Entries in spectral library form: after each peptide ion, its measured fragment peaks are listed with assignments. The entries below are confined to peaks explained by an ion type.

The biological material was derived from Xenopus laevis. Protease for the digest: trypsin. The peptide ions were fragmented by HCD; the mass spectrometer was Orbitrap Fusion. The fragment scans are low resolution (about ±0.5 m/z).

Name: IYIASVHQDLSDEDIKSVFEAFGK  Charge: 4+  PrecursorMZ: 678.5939
129.00 58 y1-H2O
135.98 90 immonium Y
147.02 13 y1
204.11 25 y2
249.05 100 a2
277.18 46 b2
351.14 10 y3
422.22 13 y4
506.76 21 y9++
551.18 10 y5
563.34 14 y10++
698.18 14 y6
751.27 39 y20+++
774.92 48 y21+++
812.74 78 y22+++
884.29 43 y8
885.38 31 y8 iso1
964.92 13 y17++
1012.47 15 y9
1033.19 24 y18++
1125.57 8 y10
1126.49 18 y20++
1161.68 11 y21++
Certainty: very strong, 99%

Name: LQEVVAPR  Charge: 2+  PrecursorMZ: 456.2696
175.10 15 y1
225.04 20 b2-NH3
242.08 32 b2
255.11 25 y2-NH3
272.10 17 y2
326.15 9 y3-NH3
343.14 25 y3 or a3
371.18 10 b3
425.21 5 y4-NH3
442.18 37 y4
443.16 13 y4 iso1
541.23 37 y5
542.22 18 y5 iso1
569.22 3 b5
652.22 11 y6-H2O
670.26 100 y6
781.29 23 y7-NH3
782.30 14 y7-NH3 iso1
798.36 11 y7
Certainty: very strong, 99%

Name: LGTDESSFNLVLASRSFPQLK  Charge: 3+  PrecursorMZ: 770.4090
129.09 32 y1-H2O
147.11 15 y1
171.01 39 b2
260.16 16 y2
369.17 8 b4-H2O
387.07 14 b4
485.23 32 y4
486.24 12 y4 iso1
498.13 9 b5-H2O
517.32 11 y9++
574.24 9 y10++
585.27 9 b6-H2O
623.40 23 y11++
632.27 10 y5
680.07 11 y12++ or y18+++
732.88 23 y20+++
764.44 27 prec-H2O+++
810.44 42 y14++
854.02 76 y15++
897.59 100 y16++
962.24 66 y17++
1019.65 51 y18++
1033.51 21 y9
1034.60 17 y9 iso1
1070.49 13 y19++
1146.56 40 y10
1147.50 28 y10 iso1
1245.66 21 y11
1246.51 14 y11 iso1
Certainty: very strong, 99%

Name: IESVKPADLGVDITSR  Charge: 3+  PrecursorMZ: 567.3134
175.03 23 y1
215.08 81 a2
243.06 62 b2
312.16 19 b3-H2O
330.03 14 b3
363.17 36 y3
476.19 39 y4
555.37 21 b11++
591.23 100 y5
592.16 35 y5 iso1
636.20 27 y12++ or b6-H2O
690.37 23 y6
691.28 13 y6 iso1
729.48 56 y14++
747.34 45 y7
794.05 37 y15++
840.41 25 b8
842.31 11 y8-H2O
860.35 10 y8
1010.46 14 b10
1011.38 8 b10 iso1
1143.45 63 y11
1144.42 43 y11 iso1
Certainty: very strong, 99%